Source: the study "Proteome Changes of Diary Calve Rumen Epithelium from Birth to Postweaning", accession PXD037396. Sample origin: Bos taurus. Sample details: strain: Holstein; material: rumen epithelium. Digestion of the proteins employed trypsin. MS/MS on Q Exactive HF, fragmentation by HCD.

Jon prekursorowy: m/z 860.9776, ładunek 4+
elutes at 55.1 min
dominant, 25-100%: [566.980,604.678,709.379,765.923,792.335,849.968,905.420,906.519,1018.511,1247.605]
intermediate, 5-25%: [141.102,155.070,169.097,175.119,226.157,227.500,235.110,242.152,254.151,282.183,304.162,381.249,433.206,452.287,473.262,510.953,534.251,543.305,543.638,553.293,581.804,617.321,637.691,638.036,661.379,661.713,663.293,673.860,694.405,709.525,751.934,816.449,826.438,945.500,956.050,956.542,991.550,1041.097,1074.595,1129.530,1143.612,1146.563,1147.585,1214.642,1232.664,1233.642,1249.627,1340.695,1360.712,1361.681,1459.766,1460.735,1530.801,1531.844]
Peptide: RDELLAQHAAGALALPALVAVLTQLIEETEER, probability 0.99
PTMs: none
Theoretical neutral mass: 3439.8675 Da
Share of listed intensity explained: 81%
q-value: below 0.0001
Protein match: Epiplakin 1 (EPPK1, A0A3Q1LMV9)
Protein's organism: Bos taurus
Order not fixed by the main ion series: R1-Q7, H8-A10
Fragment annotation: y1 175.119, y2 304.162, y3 433.206, y4 534.251, y5 663.293, y6 792.335, y7 905.420, y8 1018.511, y9 1146.563, y10 1247.605, y11 1360.712, y12 1459.766, y13 1530.801, b7 826.438, b10++ 553.293, b11++ 581.804, b12 1233.642, b12++ 617.321, b13++ 673.860, b14++ 709.379, b14+++ 473.262, b15++ 765.923, b15+++ 510.953, b16+++ 543.305, b17++ 849.968, b17+++ 566.980, b18++ 906.519, b18+++ 604.678, b19++ 956.050, b19+++ 637.691, b20++ 991.550, b20+++ 661.379, b21++ 1041.097, b21+++ 694.405, y9-NH3 1129.530, b8-H2O 945.500, int PA-CO 141.102, int PA 169.097, int QL 242.152, int ALP 282.183, int PALV 381.249, int PALVA 452.287, b16+++ iso1 543.638, b20+++ iso1 661.713